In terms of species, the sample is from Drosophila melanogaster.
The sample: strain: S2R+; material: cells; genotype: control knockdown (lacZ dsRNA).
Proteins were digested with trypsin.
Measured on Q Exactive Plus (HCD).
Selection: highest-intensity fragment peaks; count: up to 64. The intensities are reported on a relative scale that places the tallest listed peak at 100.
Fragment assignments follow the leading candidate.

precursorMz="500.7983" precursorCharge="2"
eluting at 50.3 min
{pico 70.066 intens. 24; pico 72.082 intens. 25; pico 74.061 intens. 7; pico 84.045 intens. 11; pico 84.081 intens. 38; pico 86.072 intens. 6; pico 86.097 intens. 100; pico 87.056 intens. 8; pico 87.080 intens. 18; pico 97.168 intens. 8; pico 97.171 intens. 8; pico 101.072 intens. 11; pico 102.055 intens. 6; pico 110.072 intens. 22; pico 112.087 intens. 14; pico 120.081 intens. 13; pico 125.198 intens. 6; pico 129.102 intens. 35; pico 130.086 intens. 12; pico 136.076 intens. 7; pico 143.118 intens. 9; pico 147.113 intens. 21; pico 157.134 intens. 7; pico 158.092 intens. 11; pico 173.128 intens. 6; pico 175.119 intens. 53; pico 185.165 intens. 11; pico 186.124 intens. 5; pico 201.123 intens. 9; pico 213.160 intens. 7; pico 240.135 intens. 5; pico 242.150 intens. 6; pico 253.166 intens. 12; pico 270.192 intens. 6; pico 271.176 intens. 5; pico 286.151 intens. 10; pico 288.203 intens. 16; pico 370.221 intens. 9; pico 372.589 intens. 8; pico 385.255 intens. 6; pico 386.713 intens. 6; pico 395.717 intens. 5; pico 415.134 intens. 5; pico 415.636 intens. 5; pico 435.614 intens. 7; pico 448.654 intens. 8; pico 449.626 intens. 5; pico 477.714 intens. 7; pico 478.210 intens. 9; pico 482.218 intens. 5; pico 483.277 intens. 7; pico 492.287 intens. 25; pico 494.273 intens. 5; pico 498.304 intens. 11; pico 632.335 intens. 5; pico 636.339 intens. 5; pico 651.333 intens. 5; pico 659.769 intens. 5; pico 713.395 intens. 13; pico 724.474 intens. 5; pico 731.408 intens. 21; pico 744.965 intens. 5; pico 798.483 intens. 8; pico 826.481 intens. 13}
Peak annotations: 175.119 -> y1 +R, 288.203 -> y2 +I, 632.335 -> y5 +EQS, 731.408 -> y6 +V, 270.192 -> b2 +LR, 498.304 -> b4 +VE, 713.395 -> b6 +QS, 826.481 -> b7 +I, 158.092 -> y1-NH3, 271.176 -> y2-NH3, 253.166 -> b2-NH3, 798.483 -> a7, 492.287 -> parent-NH3++, 72.082 -> V immonium, 84.045 -> E-H2O immonium, 86.097 -> L/I immonium, 101.072 -> Q immonium, 102.055 -> E immonium, 112.087 -> R-NH3 immonium
Top hit: LRVEQSIR (prob. 0.95)
Chemical formula: C42H77N15O13 | Calculated monoisotopic mass: 999.5825 Da | Matched intensity: 46% | Precursor neutral mass: 999.582 Da